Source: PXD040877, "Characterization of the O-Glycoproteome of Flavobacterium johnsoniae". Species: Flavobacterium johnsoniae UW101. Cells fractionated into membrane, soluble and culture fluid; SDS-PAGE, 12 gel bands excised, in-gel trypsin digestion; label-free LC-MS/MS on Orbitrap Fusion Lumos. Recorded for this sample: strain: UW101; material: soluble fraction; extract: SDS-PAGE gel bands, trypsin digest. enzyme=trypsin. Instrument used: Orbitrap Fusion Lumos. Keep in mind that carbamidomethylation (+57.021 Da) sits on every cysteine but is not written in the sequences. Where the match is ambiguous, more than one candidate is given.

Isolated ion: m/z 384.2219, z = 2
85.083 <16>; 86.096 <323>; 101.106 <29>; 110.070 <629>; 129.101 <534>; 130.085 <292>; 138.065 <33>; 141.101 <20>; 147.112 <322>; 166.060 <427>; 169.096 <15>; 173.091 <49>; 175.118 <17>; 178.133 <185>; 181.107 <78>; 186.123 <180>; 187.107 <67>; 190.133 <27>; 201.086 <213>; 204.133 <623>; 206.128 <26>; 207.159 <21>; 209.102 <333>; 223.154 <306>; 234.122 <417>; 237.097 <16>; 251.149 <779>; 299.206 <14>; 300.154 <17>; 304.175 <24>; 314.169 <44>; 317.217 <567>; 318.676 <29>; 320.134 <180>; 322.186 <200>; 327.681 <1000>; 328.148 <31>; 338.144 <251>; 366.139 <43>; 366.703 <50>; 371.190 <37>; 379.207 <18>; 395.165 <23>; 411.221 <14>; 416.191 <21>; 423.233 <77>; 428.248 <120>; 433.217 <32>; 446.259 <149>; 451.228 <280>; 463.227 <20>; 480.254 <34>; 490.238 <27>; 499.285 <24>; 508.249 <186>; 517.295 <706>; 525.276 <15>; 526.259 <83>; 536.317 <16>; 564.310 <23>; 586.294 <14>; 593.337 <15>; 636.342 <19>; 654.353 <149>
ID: LHAELGK
Estimated probability: 0.99
Modified residues: none; Chemical formula: C34H58N10O10; Mass error: -5.8 ppm; Matched intensity: 83%; Backbone bonds with an ion: 6 of 6; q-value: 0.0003; Measured neutral mass: 766.429 Da; Order not fixed by the main ion series: none
Ions assigned:
  147.112 y1 +K
  204.133 y2 +G
  317.217 y3 +L
  446.259 y4 +E
  517.295 y5 +A
  654.353 y6 +H
  327.681 y6^2+
  251.149 b2 +LH
  322.186 b3 +A
  451.228 b4 +E
  564.310 b5 +L
  129.101 y1-18
  130.085 y1-17
  186.123 y2-18
  187.107 y2-17
  299.206 y3-18
  428.248 y4-18
  499.285 y5-18
  636.342 y6-18
  318.676 y6-18^2+
  304.175 b3-18
  433.217 b4-18
  223.154 a2
  423.233 a4
  536.317 a5
  173.091 int. AE-28
  181.107 int. HA-28
  201.086 int. AE
  209.102 int. HA
  300.154 int. ELG
  314.169 int. AEL
  320.134 int. HAE-18
  338.144 int. HAE
  371.190 int. AELG
  86.096 imm. L/I
  101.106 imm. K
  110.070 imm. H